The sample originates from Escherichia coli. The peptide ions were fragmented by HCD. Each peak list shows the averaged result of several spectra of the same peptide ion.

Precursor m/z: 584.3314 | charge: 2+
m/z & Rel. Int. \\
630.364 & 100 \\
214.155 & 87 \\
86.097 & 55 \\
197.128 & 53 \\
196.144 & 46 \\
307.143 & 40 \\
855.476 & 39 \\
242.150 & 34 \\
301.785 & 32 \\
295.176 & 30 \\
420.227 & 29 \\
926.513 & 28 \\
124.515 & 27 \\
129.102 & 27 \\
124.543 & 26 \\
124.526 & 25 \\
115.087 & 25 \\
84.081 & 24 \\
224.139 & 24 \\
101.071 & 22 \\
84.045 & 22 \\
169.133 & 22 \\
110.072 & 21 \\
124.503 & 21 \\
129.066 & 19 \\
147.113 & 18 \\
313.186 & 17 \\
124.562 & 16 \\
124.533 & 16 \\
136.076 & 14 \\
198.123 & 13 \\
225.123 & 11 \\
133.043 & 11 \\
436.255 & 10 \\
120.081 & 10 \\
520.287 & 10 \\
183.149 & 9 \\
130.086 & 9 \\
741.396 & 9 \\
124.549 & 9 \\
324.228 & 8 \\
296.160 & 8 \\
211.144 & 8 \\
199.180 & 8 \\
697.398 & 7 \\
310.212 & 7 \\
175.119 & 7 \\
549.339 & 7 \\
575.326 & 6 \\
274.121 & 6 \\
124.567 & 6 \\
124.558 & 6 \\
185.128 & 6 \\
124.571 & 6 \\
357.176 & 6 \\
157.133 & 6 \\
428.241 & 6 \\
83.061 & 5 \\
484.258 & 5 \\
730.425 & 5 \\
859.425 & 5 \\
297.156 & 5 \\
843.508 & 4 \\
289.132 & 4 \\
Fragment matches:
y1: 147.113
y2: 307.143
y3: 420.227
y5: 630.364
y7: 855.476
y7^2: 428.241
y8: 926.513
b2: 242.150
b3: 313.186
y1-18: 129.102
y1-17: 130.086
y2-18: 289.132
y6-17: 741.396
b2-18: 224.139
b2-17: 225.123
b3-18: 295.176
b3-17: 296.160
b7-18: 730.425
b8-18: 843.508
a1: 101.071
a2: 214.155
precursor-18^2: 575.326
int(IA-28): 157.133
int(PI-28): 183.149
int(IA): 185.128
int(PI): 211.144
int(LC[Carbamidomethyl]): 274.121
int(APQ): 297.156
int(PIL): 324.228
int(PQPI): 436.255
int(PILC[Carbamidomethyl]): 484.258
int(PQPIL): 549.339
imm Q-17: 84.045
imm K-17: 84.081
imm L/I: 86.097
imm C(cam): 133.043
Top hit: QIAPQPILC[Carbamidomethyl]K - 0.99
PTMs: carbamidomethylation on C9
Formula: C52H90N14O14S
Share of listed intensity explained: 61%
Source protein: Tryptophan biosynthesis protein TrpCF (trpC, P00909)
Position in protein: 106-115
Protein's organism: Escherichia coli
Residues whose order the peaks leave open: Q1-I2, P4-Q5, P6-I7